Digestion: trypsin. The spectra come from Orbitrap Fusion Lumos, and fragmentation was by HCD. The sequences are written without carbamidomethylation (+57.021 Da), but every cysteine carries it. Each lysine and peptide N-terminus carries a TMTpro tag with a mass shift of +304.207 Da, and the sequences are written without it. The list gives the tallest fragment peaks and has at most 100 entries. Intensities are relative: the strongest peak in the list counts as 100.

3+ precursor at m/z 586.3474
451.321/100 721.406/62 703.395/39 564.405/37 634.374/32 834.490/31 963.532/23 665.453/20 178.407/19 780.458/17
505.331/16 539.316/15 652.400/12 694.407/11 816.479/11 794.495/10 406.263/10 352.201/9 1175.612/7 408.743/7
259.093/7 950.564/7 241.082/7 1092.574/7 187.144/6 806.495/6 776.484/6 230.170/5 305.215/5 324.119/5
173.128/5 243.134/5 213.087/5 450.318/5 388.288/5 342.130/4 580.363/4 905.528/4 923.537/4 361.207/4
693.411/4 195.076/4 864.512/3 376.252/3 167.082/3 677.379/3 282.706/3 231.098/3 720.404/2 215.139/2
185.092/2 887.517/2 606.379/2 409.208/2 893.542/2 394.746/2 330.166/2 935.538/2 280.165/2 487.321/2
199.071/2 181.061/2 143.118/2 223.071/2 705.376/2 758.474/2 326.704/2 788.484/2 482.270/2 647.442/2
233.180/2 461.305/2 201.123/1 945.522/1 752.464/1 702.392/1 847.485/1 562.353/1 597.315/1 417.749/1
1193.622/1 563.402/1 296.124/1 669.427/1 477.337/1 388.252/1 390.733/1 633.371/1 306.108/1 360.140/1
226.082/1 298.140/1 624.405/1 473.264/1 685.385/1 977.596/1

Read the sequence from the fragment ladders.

The precursor at m/z 586.3474, charge 3+, has a neutral mass of 1756.020 Da.

y series (read from the C-terminus; start 19.018, water plus a proton):
y1 451.321: +432.303 = K(+304.21)
y2 564.405: +113.084 = L/I
y3 665.453: +101.048 = T
y4 794.495: +129.042 = E
y5 923.537: +129.042 = E
From the end of the y ladder to the whole peptide (MH+): 833.49 = an unresolved gap

b series from the N-terminal end, starting value H+ (1.007):
b1 406.263: +405.256 = T with the terminal +304.21
b2 505.331: +99.068 = V
b3 634.374: +129.043 = E
b4 721.406: +87.032 = S
b5 834.490: +113.084 = L/I
b6 963.532: +129.042 = E
b7 1092.574: +129.042 = E
b8 1193.622: +101.048 = T
The last b ion falls 545.40 short of MH+ minus water, which corresponds to possibly K(+304.21) + L/I

Result: TVESLEETLK, 1756.012 Da (calculated). The masses do not tell L from I, so that choice is not read from the ladders.

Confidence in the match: secure, 99%
Assigned peaks:
* 173.128 = int. SL-CO
* 187.144 = int. TL-CO
* 201.123 = int. SL
* 213.087 = int. ET-H2O
* 215.139 = int. TL
* 231.098 = int. ET
* 241.082 = int. EE-H2O
* 243.134 = int. LE
* 259.093 = int. EE
* 282.706 = y2^2+
* 305.215 = whole tag
* 330.166 = int. ESL
* 342.130 = int. EET-H2O
* 360.140 = int. EET
* 406.263 = b1
* 451.321 = y1
* 477.337 = a2
* 487.321 = b2-H2O
* 505.331 = b2
* 564.405 = y2
* 606.379 = a3
* 634.374 = b3
* 647.442 = y3-H2O
* 665.453 = y3
* 693.411 = a4
* 703.395 = b4-H2O
* 721.406 = b4
* 776.484 = y4-H2O
* 794.495 = y4
* 806.495 = a5
* 816.479 = b5-H2O
* 834.490 = b5
* 905.528 = y5-H2O
* 923.537 = y5
* 935.538 = a6
* 945.522 = b6-H2O
* 963.532 = b6
* 1092.574 = b7
* 1175.612 = b8-H2O
* 1193.622 = b8
Probable co-eluting peptide: AYLQLGINEK, charge 3, m/z 586.35; its peaks: b2 539.316, y2 580.363, b3 652.400, y3 694.407, b4 780.458, y5 864.512, b5 893.542, b6 950.564, y6 977.596